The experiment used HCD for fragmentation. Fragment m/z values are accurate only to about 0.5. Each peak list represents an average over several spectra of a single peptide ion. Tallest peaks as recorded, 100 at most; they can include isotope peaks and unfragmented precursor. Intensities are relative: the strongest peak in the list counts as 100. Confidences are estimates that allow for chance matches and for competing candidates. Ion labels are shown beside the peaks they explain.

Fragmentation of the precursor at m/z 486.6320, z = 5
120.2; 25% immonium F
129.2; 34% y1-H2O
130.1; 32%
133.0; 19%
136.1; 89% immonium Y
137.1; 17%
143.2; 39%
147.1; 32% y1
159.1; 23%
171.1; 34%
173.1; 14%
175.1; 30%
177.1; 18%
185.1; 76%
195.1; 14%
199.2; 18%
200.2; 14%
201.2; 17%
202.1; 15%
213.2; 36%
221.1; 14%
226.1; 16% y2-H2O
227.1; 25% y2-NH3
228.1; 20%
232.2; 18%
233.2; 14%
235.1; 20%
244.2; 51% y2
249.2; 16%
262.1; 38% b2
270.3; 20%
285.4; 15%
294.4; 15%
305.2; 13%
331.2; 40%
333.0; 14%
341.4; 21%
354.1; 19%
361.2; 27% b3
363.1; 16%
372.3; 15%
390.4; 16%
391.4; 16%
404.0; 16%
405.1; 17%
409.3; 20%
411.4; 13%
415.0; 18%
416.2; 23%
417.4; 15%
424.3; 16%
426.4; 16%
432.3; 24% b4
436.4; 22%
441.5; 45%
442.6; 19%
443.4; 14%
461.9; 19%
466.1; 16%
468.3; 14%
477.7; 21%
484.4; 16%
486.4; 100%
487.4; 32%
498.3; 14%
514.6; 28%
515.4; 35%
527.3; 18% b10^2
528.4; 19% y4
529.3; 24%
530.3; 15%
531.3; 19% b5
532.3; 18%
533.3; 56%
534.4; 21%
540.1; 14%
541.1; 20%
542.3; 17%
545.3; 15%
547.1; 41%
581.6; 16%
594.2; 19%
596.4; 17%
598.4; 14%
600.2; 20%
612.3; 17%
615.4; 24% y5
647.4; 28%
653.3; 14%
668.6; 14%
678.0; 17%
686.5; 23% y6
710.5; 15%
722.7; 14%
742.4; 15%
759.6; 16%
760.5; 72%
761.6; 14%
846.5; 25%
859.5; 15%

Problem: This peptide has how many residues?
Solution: It contains 21 residues.

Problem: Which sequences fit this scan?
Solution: TC[+57.0215]VAVLTGHNHYVMC[+57.0215]ASFHPK, probability 0.99